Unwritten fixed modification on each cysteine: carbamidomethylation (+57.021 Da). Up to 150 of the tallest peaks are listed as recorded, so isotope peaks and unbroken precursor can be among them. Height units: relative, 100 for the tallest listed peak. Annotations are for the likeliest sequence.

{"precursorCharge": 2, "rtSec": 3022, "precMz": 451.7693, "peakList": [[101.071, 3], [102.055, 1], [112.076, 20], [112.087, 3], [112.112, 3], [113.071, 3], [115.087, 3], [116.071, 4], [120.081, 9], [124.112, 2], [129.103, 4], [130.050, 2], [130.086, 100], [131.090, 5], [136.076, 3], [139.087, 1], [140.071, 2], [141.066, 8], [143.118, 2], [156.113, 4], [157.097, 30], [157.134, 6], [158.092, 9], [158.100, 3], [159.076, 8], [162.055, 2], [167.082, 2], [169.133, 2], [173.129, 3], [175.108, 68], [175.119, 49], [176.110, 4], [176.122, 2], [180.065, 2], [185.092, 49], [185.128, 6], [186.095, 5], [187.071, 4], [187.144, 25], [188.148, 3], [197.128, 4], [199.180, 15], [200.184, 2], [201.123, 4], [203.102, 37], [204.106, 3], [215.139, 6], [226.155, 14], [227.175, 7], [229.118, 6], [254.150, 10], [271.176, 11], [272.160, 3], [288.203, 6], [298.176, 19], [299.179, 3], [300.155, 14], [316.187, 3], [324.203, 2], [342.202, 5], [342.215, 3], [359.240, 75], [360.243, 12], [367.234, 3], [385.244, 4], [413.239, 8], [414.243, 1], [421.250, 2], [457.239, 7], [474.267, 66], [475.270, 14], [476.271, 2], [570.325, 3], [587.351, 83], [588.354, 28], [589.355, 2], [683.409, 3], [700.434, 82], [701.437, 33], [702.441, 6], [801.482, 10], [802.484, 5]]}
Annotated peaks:
- 175.119: y1 +R
- 288.203: y2 +I
- 359.240: y3 +A
- 474.267: y4 +D
- 587.351: y5 +L
- 700.434: y6 +L
- 801.482: y7 +T
- 203.102: b2 +TT
- 316.187: b3 +L
- 158.092: y1-NH3
- 271.176: y2-NH3
- 342.215: y3-NH3
- 457.239: y4-NH3
- 570.325: y5-NH3
- 683.409: y6-NH3
- 185.092: b2-H2O
- 298.176: b3-H2O
- 175.108: a2
- 157.134: int AI-CO
- 159.076: int DA-CO
- 185.128: int AI
- 187.071: int DA
- 187.144: int TL-CO
- 197.128: int TL-H2O
- 199.180: int LL-CO
- 201.123: int LD-CO
- 215.139: int TL
- 227.175: int LL
- 229.118: int LD
- 300.155: int LDA
- 342.202: int LLD
- 413.239: int LLDA
- 112.087: R-NH3 immonium
- 176.110: a2 isotope
- 176.122: y1 isotope
- 186.095: b2-H2O isotope
- 188.148: int TL-CO isotope
- 200.184: int LL-CO isotope
- 204.106: b2 isotope
- 299.179: b3-H2O isotope
- 360.243: y3 isotope
- 414.243: int LLDA isotope
- 475.270: y4 isotope
- 476.271: y4 2nd isotope
- 588.354: y5 isotope
- 589.355: y5 2nd isotope
- 701.437: y6 isotope
- 702.441: y6 2nd isotope
- 802.484: y7 isotope
Proposed peptide: TTLLDAIR
P(correct): 0.99
Modifications: none; Calculated monoisotopic mass: 901.5233 Da; Cleavages seen: 7 of 7

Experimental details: The sample material stems from Synechococcus elongatus PCC 7942 = FACHB-805. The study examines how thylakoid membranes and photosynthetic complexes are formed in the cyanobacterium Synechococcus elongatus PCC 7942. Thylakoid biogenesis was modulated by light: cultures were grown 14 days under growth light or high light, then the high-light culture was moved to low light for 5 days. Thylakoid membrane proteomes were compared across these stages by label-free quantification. Experimental condition: strain: PCC 7942; material: isolated thylakoid membranes; genotype: wild type; medium: BG11; treatment: growth light (40 µmol photons m-2 s-1); time: 14 days. Digestion of the proteins employed trypsin. Instrument: Q Exactive.